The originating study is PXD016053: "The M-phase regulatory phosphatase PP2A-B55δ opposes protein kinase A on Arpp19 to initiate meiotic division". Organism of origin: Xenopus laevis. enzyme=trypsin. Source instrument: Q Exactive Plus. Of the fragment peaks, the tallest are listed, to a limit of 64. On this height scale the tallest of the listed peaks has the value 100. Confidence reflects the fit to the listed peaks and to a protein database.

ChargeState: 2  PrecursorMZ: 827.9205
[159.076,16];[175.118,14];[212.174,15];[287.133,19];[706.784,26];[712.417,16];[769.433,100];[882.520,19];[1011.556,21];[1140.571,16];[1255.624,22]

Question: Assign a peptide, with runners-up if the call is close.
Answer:
1. SAQLDEELGGGPVQVR (99%)

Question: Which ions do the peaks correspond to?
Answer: b2+ at 159.076; y1+ at 175.118; b3+ at 287.133; y7+ at 712.417; y8+ at 769.433; y9+ at 882.520; y10+ at 1011.556; y12+ at 1255.624

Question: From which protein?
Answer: Gelsolin (gsn, P14885), residues 146 to 161 (shared; other genes: 1).

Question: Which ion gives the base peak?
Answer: m/z 769.433, ion y8+, the last 8 residues (GGGPVQVR), charge 1+.